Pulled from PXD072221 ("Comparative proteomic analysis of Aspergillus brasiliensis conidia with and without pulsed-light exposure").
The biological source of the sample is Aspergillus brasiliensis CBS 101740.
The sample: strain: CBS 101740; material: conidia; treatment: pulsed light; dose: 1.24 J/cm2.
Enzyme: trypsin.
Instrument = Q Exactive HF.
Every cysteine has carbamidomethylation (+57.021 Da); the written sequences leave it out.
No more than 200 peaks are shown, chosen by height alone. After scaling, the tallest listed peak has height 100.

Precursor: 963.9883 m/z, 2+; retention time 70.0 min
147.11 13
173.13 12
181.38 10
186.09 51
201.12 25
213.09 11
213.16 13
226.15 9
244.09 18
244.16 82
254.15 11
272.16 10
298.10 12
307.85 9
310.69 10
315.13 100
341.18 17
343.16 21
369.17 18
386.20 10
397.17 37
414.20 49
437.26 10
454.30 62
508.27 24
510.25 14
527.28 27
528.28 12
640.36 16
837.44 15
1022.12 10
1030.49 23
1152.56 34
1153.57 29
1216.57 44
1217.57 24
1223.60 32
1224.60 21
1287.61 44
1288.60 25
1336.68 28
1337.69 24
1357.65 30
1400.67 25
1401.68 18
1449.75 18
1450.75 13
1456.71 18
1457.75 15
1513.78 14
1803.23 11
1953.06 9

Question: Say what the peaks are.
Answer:
y1 +K	147.11
y2 +P	244.16
y4 +PL	454.30
y9	1030.49
y10 +W	1216.57
y12 +LA	1400.67
y13 +I	1513.78
b2 +AN	186.09
b3 +E	315.13
b4 +V	414.20
b5 +I	527.28
b6 +L	640.36
b11	1287.61
y2-H2O	226.15
y8-CH4SO	837.44
y10-CH4SO	1152.56
y11-CH4SO	1223.60
y12-CH4SO	1336.68
b3-NH3	298.10
b4-NH3	397.17
b5-NH3	510.25
a4	386.20
internal VI	213.16
internal NE	244.09
internal NEV	343.16
b5 13C	528.28
y10-CH4SO 13C	1153.57
y10 13C	1217.57
y11-CH4SO 13C	1224.60
b11 13C	1288.60
y12-CH4SO 13C	1337.69
y12 13C	1401.68

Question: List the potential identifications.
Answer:
- ANEVILAWEM[Oxidation]NGEPLPK [0.99]